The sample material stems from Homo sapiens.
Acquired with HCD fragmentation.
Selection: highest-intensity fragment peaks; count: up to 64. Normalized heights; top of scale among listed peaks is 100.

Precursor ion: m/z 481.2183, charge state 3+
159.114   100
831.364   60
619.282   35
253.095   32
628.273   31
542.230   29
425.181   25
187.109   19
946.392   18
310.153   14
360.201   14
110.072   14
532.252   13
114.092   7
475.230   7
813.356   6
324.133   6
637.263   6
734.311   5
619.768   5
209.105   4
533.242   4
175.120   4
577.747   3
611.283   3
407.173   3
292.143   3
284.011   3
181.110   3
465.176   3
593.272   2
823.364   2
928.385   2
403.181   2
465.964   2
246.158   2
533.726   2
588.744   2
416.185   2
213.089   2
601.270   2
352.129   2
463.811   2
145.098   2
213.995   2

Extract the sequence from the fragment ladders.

Since the precursor at m/z 481.2183 has charge 3+, its neutral mass is 1440.633 Da.

y-ion series, C-terminus onward, starting at 19.018 (water plus a proton):
y1 175.120: +156.102 = R
y2 246.158: +71.038 = A
y3 360.201: +114.043 = N
y4 475.230: +115.029 = D
y5 532.252: +57.022 = G
y6 619.282: +87.030 = S
y7 734.311: +115.029 = D
y8 831.364: +97.053 = P
y9 946.392: +115.028 = D
Last y ion to whole peptide (MH+): 495.25 = residues not identified by this step

Stepping through the b ions from the N-terminus, beginning from a proton (1.007):
b2 187.109: +186.102 = maybe S + V; order not shown
b(n) 611.283: +424.174 = residues not identified by this step
b(n) 823.364: +212.081 = maybe D + P; order not shown

Across the two ladders, b 187.109 to the complement of y 946.392: 309.15 = residues not identified by this step

Partial sequence: <gap 186.102><gap 309.15>DPDSGDNAR.

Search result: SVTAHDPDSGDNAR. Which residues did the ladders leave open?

- SV: calculated 186.100, observed 186.102
- TAH: calculated 309.144, observed 309.15
Whole peptide: calculated 1440.623 Da, measured 1440.633.

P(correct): 99%
Annotated peaks: imm(H) at 110.07; a2 at 159.11; y1 at 175.12; internal-AH-CO at 181.11; b2 at 187.11; internal-AH at 209.11; internal-DP at 213.09; y2 at 246.16; internal-HD at 253.10; internal-TAH-H2O at 292.14; internal-TAH at 310.15; internal-AHD at 324.13; y3 at 360.20; b8-H2O++ at 403.18; y8++ at 416.19; internal-TAHD at 425.18; internal-HDPD at 465.18; y4 at 475.23; y5 at 532.25; y10++ at 542.23; y11++ at 577.75; b6-H2O at 593.27; y6-H2O at 601.27; b6 at 611.28; y6 at 619.28; y12++ at 628.27; y7 at 734.31; y8-H2O at 813.36; b8 at 823.36; y8 at 831.36; y9-H2O at 928.39; y9 at 946.39